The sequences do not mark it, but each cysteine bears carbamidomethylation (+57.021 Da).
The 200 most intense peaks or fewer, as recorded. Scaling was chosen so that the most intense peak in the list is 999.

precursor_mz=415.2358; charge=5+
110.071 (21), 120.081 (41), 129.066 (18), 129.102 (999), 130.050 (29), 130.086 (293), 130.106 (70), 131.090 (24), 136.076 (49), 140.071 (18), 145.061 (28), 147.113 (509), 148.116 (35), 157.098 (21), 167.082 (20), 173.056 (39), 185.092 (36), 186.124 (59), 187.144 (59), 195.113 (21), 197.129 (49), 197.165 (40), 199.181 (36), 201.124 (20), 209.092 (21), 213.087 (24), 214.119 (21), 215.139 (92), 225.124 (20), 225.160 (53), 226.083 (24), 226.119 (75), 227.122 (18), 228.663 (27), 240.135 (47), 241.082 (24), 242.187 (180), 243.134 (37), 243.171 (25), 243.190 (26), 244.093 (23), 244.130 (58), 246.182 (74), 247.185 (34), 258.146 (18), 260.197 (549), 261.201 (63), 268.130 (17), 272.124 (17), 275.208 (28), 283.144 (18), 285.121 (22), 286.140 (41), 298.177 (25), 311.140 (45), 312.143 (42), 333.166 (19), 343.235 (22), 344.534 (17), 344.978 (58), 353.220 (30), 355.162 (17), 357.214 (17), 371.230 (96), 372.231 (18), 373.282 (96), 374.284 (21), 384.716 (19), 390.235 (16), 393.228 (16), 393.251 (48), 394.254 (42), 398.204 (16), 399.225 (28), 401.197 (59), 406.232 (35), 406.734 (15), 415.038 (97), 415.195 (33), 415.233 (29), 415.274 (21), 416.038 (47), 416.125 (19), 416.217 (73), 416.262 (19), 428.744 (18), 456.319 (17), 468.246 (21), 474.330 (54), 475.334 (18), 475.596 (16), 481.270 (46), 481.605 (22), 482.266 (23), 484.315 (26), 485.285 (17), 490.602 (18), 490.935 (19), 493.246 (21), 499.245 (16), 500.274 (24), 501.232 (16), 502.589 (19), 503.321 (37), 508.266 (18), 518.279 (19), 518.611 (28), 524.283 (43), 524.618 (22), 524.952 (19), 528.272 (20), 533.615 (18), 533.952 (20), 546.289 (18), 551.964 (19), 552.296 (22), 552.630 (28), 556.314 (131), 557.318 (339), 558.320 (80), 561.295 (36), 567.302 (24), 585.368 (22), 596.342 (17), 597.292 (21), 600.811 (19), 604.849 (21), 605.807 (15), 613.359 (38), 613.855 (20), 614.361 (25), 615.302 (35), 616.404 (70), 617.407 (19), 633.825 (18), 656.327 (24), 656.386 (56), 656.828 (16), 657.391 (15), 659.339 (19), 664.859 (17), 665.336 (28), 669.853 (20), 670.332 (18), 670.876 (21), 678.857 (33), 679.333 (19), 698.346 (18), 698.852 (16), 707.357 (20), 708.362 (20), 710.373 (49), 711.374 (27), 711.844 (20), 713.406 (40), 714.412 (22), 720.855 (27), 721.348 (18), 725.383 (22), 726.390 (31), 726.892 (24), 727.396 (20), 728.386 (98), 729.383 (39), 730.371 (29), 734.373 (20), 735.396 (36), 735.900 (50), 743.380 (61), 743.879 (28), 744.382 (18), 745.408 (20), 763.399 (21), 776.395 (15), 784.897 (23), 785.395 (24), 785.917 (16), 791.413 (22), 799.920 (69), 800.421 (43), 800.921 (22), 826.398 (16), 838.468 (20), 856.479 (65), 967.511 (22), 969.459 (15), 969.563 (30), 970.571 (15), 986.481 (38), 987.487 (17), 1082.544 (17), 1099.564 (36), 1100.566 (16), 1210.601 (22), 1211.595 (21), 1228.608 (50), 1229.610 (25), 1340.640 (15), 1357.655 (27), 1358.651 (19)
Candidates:
1) KIEEIIMDLEN[+0.9840]KEILIK	secure
Chemical formula: C93H162N20O30S
Monoisotopic mass: 2071.1486 Da
Precursor error: -2.9 ppm
Matched intensity: 41%
Bond coverage: 8 of 16
Order taken from the database: K1-I2, I6-N11, K12-I14
What each peak is:
129.102 y1-H2O
260.197 y2
147.113 y1
130.086 y1-NH3
242.187 b2
373.282 y3
371.230 b3
130.106 y1-H2O isotope
261.201 y2 isotope
187.144 y3²⁺
225.160 b2-NH3
613.359 b5
148.116 y1 isotope
969.563 y8-H2O
353.220 b3-H2O
415.233 precursor⁵⁺
665.336 b11²⁺
484.315 internal KEIL
243.190 b2 isotope
243.171 y2-NH3
298.177 b5-H2O²⁺
614.361 b5 isotope
656.327 b11-H2O²⁺
500.274 b4
131.090 y1-NH3 isotope
785.395 b13-H2O²⁺ isotope
567.302 b14³⁺
784.897 b13-H2O²⁺
482.266 b4-H2O
585.368 a5
343.235 a3
374.284 y3 isotope
372.231 b3 isotope
664.859 y11-H2O²⁺
485.285 y8-H2O²⁺
656.828 b11-H2O²⁺ isotope
970.571 y8-H2O isotope

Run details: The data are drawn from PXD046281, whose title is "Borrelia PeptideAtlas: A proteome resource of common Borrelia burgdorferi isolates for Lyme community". The biological source of the sample is Borreliella burgdorferi. Sample conditions: run type: fraction series; strain: B31-5A4; extract: total proteome, high pH reversed-phase fractionation; fraction: fraction 13.